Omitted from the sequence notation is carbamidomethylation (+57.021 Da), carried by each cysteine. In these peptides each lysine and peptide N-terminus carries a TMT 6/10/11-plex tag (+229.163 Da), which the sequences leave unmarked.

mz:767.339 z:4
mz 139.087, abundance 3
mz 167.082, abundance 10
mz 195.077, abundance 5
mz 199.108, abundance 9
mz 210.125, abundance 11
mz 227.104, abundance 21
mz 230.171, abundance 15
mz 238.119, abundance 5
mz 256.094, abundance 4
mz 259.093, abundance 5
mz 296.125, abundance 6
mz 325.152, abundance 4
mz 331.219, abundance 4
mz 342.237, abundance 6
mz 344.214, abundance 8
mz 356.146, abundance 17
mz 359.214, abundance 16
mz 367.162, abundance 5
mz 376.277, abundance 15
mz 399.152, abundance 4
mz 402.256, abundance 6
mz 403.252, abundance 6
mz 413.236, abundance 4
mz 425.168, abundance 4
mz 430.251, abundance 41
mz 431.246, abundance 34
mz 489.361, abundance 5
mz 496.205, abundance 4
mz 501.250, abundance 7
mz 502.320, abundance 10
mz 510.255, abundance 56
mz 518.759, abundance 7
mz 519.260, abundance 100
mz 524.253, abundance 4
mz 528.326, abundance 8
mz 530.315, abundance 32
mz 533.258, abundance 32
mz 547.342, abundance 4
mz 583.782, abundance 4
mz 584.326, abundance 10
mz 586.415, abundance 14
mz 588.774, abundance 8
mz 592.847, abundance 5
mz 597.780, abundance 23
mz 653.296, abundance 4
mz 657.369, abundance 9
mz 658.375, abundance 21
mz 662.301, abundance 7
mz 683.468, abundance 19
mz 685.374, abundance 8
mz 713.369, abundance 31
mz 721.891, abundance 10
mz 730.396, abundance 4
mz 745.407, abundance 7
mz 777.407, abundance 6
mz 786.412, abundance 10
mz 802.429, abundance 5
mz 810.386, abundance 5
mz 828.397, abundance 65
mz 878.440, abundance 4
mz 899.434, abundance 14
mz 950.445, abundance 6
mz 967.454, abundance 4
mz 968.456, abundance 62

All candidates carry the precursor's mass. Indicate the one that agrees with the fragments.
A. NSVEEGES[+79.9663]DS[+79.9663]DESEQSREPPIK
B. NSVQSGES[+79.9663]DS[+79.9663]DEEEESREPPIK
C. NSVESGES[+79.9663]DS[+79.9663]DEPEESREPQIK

The answer is B, NSVQSGES[+79.9663]DS[+79.9663]DEEEESREPPIK.

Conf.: 95%
Ions assigned: y1 376.277; y2 489.361; y3 586.415; y4 683.468; y4^2 342.237; y7^2 528.326; y8^2 592.847; y9^2 657.369; y10^2 721.891; y11^2 786.412; b1 344.214; b2 431.246; b3 530.315; b4 658.375; b5 745.407; b6 802.429; y11-H2O^2 777.407; y13-H3PO4^2 878.440; b2-H2O 413.236; a2 403.252; a3 502.320; tag ion 230.171